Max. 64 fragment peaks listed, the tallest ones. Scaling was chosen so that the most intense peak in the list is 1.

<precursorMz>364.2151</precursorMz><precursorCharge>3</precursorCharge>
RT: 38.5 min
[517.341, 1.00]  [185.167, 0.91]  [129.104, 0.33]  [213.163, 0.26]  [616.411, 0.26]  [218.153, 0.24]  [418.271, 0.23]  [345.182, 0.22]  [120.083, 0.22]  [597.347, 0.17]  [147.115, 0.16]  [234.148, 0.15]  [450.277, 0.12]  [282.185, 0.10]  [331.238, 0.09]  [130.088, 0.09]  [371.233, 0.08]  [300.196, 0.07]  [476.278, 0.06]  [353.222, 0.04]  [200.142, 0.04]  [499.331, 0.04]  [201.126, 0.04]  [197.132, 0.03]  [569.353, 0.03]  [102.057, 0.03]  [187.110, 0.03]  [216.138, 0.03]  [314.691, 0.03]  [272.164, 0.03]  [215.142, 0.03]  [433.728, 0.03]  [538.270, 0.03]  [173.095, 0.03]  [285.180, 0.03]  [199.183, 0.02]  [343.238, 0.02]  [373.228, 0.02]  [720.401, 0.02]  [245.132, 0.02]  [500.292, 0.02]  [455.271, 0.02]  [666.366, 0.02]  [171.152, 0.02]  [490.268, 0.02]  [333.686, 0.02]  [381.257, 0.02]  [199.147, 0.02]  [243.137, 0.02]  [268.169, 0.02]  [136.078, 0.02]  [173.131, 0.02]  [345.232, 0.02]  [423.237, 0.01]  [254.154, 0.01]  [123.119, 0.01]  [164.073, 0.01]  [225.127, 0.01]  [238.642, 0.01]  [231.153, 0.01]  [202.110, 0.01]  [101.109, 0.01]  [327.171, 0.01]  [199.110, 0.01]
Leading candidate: ELKPFLESK (prob. 99%)
PTMs: none; Monoisotopic mass: 1089.6070 Da; Precursor mass error: +15.1 ppm; Explained intensity: 33%; Backbone bonds with an ion: 5 of 8; Taxon: Carnobacterium divergens; Neutral mass: 1089.623 Da; Stretches of unproven order: E1-L2, P4-F5, L6-E7
Marked peaks: [(101.109, "immonium K"), (102.057, "a1"), (120.083, "immonium F"), (129.104, "y1-H2O"), (130.088, "y1-NH3"), (147.115, "y1"), (173.095, "y3-H2O++"), (215.142, "a2"), (216.138, "y2-H2O"), (225.127, "b2-H2O"), (234.148, "y2"), (238.642, "y4++"), (243.137, "b2"), (343.238, "a3"), (345.182, "y3-H2O"), (353.222, "b3-H2O"), (371.233, "b3"), (373.228, "int KPF"), (450.277, "b4-H2O"), (476.278, "y4"), (597.347, "b5-H2O"), (720.401, "y6")]

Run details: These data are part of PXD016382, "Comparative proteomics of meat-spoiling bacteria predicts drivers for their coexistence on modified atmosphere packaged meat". Conditions of this sample: material: bacterial cells; medium: meat simulation medium; time: exponential growth phase. Proteolytic enzyme: trypsin. These are HCD spectra acquired on Q Exactive HF-X.